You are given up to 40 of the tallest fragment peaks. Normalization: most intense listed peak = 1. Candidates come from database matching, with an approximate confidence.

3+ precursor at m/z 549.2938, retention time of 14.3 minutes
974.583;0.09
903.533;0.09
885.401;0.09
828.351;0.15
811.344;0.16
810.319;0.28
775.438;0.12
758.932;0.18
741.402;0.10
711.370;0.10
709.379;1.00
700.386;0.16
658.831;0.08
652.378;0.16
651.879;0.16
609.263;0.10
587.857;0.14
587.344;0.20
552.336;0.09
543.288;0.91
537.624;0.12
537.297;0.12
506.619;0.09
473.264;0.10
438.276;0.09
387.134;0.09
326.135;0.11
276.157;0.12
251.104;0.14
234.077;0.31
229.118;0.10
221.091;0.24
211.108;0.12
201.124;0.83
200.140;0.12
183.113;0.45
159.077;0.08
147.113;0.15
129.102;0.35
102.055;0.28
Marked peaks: 147.113 y_1 +K, 276.157 y_2 +E, 587.344 y_10^2, 709.379 y_12^2 +DE, 229.118 b_2 +EV, 129.102 y_1-18, 700.386 y_12-18^2, 211.108 b_2-18, 326.135 b_3-18, 102.055 a_1, 201.124 a_2, 543.288 precursor-18^3, 200.140 internal AK
Candidate sequences:
1) EVDEAKAKEEKLEK | fairly confident
Formula: C70H120N18O27
Monoisotopic mass: 1644.8570 Da
Precursor mass error: +1.5 ppm
Intensity explained: 53%
Protein match: Calpastatin (CAST, P20810)
Position in protein: 314-327
Species: Homo sapiens
Residues the ladder does not order: E1-V2, D3-E4, A5-L12

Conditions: The specimen is from Homo sapiens. The proteins had been digested by trypsin. The data were collected using HCD fragmentation.